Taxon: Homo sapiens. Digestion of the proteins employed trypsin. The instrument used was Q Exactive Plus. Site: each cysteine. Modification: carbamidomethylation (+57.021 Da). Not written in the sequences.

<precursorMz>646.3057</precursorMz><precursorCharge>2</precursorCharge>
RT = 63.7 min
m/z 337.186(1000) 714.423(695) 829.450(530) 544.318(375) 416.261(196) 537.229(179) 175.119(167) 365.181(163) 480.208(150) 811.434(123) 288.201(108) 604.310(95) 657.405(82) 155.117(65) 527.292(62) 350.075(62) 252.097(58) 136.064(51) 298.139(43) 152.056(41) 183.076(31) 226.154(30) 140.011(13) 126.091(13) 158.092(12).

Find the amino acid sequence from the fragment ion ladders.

The neutral mass calculated from the precursor m/z 646.3057 and charge 2+ is 1290.597 Da.

Here is the y series, read from the C-terminus and starting from water plus a proton (19.018):
y1 175.119: +156.101 = R
y2 288.201: +113.082 = L/I
y3 416.261: +128.060 = Q
y4 544.318: +128.057 = Q
y5 657.405: +113.087 = L/I
y6 714.423: +57.018 = G
y7 829.450: +115.027 = D
Subtracting the last y ion from MH+: 462.15 = a gap (residues unknown)

b series from the N-terminal end, starting value H+ (1.007):
b? 183.076: +182.069 = a gap (residues unknown)
b? 350.075: +166.999 = S(+79.97)

Given the precursor mass, the b ion at 350.075 and the y ion at 829.450 break bonds that are 113.09 apart: L/I

Reading, N- to C-terminus: <182.069>S[+79.9663]LDGLQQLR (unresolved stretches are given as masses). L = Leu or Ile.

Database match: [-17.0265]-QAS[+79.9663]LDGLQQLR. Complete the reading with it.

182.069: [-17.0265]-QA, 182.069 by calculation
The peptide's calculated mass is 1290.597 Da.

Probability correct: 0.99
Fragment assignments: {"y1 +R": 175.119, "y2 +L": 288.201, "y3 +Q": 416.261, "y4 +Q": 544.318, "y5 +L": 657.405, "y6 +G": 714.423, "y7 +D": 829.450, "b2 +[-17.0265]-QA": 183.076, "b3 +S[+79.9663]": 350.075, "y1-NH3": 158.092, "y4-NH3": 527.292, "y7-H2O": 811.434, "b3-H3PO4": 252.097, "b4-H3PO4": 365.181, "b5-H3PO4": 480.208, "b6-H3PO4": 537.229}